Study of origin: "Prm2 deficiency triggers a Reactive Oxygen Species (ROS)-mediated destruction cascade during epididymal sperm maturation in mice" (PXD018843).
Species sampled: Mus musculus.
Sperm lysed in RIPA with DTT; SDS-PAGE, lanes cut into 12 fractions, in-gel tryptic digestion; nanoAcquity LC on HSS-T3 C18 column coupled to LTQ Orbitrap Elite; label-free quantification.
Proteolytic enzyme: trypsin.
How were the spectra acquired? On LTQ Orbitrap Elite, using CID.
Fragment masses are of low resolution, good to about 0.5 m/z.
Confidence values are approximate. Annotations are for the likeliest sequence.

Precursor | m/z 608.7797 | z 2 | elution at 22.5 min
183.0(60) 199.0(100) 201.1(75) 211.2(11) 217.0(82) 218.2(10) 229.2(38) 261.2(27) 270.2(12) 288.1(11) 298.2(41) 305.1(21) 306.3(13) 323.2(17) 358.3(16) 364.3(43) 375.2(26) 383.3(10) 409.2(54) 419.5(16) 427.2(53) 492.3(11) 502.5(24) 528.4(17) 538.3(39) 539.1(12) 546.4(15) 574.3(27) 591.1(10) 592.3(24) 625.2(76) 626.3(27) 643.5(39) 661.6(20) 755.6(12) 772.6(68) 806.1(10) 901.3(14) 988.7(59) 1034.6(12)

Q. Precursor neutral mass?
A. 1215.545 Da, obtained as 2 × (m/z − 1.00728).

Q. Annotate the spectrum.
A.
  201.1 a2
  211.2 b2-H2O
  229.2 b2
  261.2 y2
  288.1 a3
  298.2 b3-H2O
  358.3 y3-NH3
  375.2 y3
  427.2 b4-H2O
  538.3 y4
  539.1 y4 isotope
  574.3 b5-H2O
  592.3 b5
  625.2 y5
  626.3 y5 isotope
  772.6 y6
  901.3 y7
  988.7 y8

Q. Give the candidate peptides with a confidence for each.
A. EVSEFSYNNK (high)

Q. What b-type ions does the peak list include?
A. b2 and b5.